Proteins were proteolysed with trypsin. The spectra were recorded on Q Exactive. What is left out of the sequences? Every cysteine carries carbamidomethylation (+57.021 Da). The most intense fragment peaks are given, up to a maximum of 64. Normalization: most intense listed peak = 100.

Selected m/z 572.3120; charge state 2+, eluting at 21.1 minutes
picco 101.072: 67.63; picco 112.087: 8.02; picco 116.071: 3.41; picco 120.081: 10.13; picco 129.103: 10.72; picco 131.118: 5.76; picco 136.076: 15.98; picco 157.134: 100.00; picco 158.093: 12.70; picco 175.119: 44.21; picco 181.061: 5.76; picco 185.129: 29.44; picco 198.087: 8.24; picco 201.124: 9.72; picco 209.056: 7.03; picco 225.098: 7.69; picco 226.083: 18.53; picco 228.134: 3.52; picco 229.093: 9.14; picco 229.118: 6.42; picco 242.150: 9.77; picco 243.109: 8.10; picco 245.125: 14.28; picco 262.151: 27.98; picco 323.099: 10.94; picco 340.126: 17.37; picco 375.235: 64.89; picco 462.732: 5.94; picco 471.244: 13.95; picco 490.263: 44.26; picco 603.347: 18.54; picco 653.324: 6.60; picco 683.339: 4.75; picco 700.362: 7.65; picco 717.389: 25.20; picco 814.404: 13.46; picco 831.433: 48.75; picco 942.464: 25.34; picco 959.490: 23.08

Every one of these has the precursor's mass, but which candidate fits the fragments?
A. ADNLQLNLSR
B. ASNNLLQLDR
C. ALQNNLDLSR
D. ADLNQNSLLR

Chosen: C (ALQNNLDLSR). Looking at matched b and y ions, we get 3 for A, 1 for B, 9 for C and 1 for D.

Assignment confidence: 99%
Matched peaks: y1 (175.119) | y2 (262.151) | y3 (375.235) | y4 (490.263) | y5 (603.347) | y6 (717.389) | y7 (831.433) | y8 (959.490) | b2 (185.129) | y1-NH3 (158.093) | y2-NH3 (245.125) | y6-NH3 (700.362) | y7-NH3 (814.404) | y8-NH3 (942.464) | y8-H2O(2+) (471.244) | a2 (157.134) | int LS (201.124) | int NL (228.134) | int NN (229.093) | int LD (229.118) | int LQ (242.150) | int QN (243.109) | imm Q (101.072) | imm R-NH3 (112.087)